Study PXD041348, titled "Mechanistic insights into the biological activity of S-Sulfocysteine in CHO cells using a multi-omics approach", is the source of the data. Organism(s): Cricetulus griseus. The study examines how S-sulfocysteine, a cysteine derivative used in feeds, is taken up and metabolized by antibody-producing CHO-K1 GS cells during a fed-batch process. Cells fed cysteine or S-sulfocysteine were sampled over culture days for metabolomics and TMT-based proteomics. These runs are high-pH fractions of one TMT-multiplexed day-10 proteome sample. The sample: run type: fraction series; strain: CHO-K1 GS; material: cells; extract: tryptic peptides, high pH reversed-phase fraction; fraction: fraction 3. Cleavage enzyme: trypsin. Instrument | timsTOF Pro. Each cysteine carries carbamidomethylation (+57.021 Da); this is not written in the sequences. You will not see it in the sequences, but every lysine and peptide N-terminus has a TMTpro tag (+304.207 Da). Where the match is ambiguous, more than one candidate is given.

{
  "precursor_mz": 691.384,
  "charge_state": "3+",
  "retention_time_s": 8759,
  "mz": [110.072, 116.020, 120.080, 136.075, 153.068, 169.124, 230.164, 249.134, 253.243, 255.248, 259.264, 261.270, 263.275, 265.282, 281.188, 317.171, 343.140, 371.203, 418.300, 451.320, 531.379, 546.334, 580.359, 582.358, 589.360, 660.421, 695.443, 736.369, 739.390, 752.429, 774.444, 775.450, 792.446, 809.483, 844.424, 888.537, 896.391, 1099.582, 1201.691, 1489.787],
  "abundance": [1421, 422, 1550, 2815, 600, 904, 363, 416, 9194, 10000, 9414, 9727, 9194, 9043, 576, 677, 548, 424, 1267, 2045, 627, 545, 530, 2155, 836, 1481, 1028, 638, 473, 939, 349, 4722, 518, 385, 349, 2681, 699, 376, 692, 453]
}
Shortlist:
  LLEDLCNTNLMK, near certain, 99%
Molecular formula: C77[13C]14H156N18[15N]4O27S2 | Intensity explained: 19% | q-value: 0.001 | Neutral mass: 2071.130 Da
Peak labels: 418.300 -> b1, 451.320 -> y1, 531.379 -> b2, 582.358 -> y2, 660.421 -> b3, 695.443 -> y3, 775.450 -> b4, 792.446 -> y4-NH3, 809.483 -> y4, 888.537 -> b5